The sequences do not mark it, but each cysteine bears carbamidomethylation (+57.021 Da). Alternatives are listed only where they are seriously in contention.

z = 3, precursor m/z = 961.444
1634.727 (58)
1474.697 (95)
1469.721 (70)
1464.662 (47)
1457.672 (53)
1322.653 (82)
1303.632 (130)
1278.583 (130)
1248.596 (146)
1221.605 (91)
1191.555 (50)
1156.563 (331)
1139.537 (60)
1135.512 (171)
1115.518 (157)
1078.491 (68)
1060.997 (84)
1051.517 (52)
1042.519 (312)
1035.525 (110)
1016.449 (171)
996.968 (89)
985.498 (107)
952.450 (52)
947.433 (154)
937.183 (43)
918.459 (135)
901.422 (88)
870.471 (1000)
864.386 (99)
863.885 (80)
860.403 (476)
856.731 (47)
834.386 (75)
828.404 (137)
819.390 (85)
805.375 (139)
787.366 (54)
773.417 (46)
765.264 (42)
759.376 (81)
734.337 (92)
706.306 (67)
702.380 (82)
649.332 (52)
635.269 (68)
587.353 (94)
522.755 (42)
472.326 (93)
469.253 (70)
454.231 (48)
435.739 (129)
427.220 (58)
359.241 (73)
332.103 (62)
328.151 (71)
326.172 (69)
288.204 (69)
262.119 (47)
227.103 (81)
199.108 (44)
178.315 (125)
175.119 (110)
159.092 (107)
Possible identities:
#1 VPSSYAEALCGLCGNFNGDPADDLALR 0.99
Formula: C122H188N34O43S2
Theoretical neutral mass: 2881.3011 Da
Explained intensity: 52%
Cleavages seen: 19 of 26
Source protein: IgGFc-binding protein (FCGBP, Q9Y6R7)
Protein positions: 991-1017
Neutral mass: 2881.310 Da
Stretches of unproven order: V1-E7, G14-N15
What each peak is:
* 870.471 = y8
* 1156.563 = y11
* 1042.519 = y10
* 1135.512 = b11
* 1248.596 = b12
* 805.375 = b8
* 918.459 = b9
* 1303.632 = y12
* 435.739 = y8^2
* 175.119 = y1
* 985.498 = y9
* 1474.697 = y14
* 587.353 = y5
* 472.326 = y4
* 734.337 = b7
* 702.380 = y6
* 359.241 = y3
* 288.204 = y2
* 1078.491 = b10
* 635.269 = int. PSSYAE
* 332.103 = int. CGN
* 1634.727 = y15
* 787.366 = b8-H2O
* 1457.672 = y14-NH3
* 262.119 = int. NF
* 773.417 = y7

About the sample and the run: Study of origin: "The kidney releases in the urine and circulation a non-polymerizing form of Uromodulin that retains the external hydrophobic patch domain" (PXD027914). Source organism: Homo sapiens. The sample: method: Orbitrap Fusion Lumos, trypsin digest, EThcD. The digest was prepared with trypsin. Fragment ions were generated by HCD.